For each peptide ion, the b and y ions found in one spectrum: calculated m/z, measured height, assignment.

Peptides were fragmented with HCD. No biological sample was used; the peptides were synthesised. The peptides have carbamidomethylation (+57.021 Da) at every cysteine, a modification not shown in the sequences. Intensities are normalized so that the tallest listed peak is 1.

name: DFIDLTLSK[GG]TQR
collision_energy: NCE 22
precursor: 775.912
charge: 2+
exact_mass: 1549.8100
productMz: [175.119,263.103,303.178,376.187,404.225,474.267,491.214,530.809,588.323,604.298,644.865,646.363,705.345,718.399,733.395,818.429,846.479,905.461,947.527,1060.611,1147.599,1175.638,1248.647,1288.722,1376.706]
relInt: [0.14,0.37,0.12,0.19,0.28,0.02,0.46,0.06,0.25,0.31,0.42,0.30,0.32,0.08,1.00,0.12,0.64,0.09,0.85,0.24,0.08,0.44,0.05,0.05,0.05]
ion: ["y1","b2","y2","b3","y3","y7++","b4","y8++","y9++","b5","y10++","y4","b6","y11++","y5","b7","y6","b8","y7","y8","b9","y9","b10","y10","b11"]

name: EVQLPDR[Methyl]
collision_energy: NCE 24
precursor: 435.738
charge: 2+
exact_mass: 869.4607
productMz: [189.135,229.118,257.653,304.162,321.682,357.177,371.216,401.214,470.261,514.298,642.357]
relInt: [0.08,0.08,0.01,0.02,0.05,0.09,0.01,1.00,0.01,0.33,0.35]
ion: ["y1","b2","y4++","y2","y5++","b3","y6++","y3","b4","y4","y5"]

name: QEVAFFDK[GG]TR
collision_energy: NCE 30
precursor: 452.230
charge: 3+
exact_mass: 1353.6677
productMz: [175.119,258.108,259.656,276.167,317.169,357.177,390.704,428.214,464.238,499.756,518.305,575.282,633.331,780.400,927.468,998.505]
relInt: [0.12,0.10,0.03,0.33,0.04,0.10,0.16,0.15,0.11,0.03,0.42,0.08,1.00,0.57,0.12,0.05]
ion: ["y1","b2","y3++","y2","y4++","b3","y5++","b4","y6++","y7++","y3","b5","y4","y5","y6","y7"]

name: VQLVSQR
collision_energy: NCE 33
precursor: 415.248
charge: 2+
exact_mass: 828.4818
productMz: [175.119,228.134,303.178,341.218,390.210,489.278,602.362,730.421]
relInt: [0.70,0.32,0.04,0.04,0.30,0.37,1.00,0.13]
ion: ["y1","b2","y2","b3","y3","y4","y5","y6"]

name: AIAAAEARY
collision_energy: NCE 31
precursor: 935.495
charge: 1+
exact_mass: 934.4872
productMz: [182.081,185.128,256.166,327.203,338.182,398.240,409.219,527.282,538.262,598.320,680.336,751.373,754.421]
relInt: [0.08,0.19,0.32,0.40,0.13,0.22,1.00,0.27,0.06,0.09,0.08,0.07,0.40]
ion: ["y1","b2","b3","b4","y2","b5","y3","b6","y4","b7","y6","y7","b8"]